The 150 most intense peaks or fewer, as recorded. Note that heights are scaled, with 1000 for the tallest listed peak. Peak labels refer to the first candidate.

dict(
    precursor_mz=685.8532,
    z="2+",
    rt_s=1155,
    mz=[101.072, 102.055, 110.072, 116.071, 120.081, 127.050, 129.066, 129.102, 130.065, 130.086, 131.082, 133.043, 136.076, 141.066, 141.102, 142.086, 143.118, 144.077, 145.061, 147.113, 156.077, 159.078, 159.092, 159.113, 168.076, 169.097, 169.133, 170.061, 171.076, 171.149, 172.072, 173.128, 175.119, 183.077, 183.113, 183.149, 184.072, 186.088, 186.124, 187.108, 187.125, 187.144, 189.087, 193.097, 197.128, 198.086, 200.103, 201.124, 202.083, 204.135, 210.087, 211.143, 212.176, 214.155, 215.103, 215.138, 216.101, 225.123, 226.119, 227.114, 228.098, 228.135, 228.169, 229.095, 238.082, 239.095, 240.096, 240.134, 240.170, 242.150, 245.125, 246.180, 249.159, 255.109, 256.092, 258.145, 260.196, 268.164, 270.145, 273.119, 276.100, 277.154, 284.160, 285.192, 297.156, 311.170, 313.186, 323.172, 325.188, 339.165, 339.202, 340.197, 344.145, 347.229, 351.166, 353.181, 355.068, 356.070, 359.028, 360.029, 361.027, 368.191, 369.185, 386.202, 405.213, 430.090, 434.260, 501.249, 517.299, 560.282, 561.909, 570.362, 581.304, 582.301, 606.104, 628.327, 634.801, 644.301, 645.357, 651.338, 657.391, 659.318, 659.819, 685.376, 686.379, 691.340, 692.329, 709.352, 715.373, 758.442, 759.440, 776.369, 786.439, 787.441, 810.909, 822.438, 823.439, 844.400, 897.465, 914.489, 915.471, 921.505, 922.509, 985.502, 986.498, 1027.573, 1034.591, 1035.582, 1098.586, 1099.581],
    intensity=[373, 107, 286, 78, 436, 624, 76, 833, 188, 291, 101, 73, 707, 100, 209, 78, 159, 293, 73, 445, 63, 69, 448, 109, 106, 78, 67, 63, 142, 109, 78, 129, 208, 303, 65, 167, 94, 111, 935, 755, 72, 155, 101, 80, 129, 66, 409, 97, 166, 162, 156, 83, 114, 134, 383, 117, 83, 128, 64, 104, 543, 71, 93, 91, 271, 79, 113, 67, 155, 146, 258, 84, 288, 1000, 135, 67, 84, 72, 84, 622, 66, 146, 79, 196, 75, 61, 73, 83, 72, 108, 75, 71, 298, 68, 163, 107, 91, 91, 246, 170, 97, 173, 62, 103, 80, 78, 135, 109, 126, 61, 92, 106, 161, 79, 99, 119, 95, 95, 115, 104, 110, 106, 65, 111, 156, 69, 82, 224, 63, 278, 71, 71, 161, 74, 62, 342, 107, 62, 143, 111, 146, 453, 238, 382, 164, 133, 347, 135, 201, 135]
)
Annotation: immonium Q at 101.072; y1-18 at 129.102; y1-17 at 130.086; immonium Y at 136.076; a1 at 144.077; y1 at 147.113; b1 at 172.072; a2 at 245.125; b2-18 at 255.109; b2-17 at 256.092; y2 at 260.196; b2 at 273.119; y3 at 347.229; b3-18 at 368.191; b3 at 386.202; internal-YLQ at 405.213; y4 at 434.260; y5-64 at 517.299; y6-64 at 645.357; y6-18 at 691.340; y6-17 at 692.329; y6 at 709.352; y7-64 at 758.442; y7-64 iso1 at 759.440; y7 at 822.438; y7 iso1 at 823.439; y8-64 at 921.505; y8-64 iso1 at 922.509; y8 at 985.502; y8 iso1 at 986.498; y9-64 at 1034.591; y9 at 1098.586; y9 iso1 at 1099.581
ID: [Carbamidomethyl]-NTLYLQM[Oxidation]SSLK
P(correct): 65%
Other possibilities: n/a
Observed mass: 1369.692 Da

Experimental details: The protein sample was treated with trypsin for digestion. For these measurements the instrument was Q Exactive HF and fragmentation was done by HCD.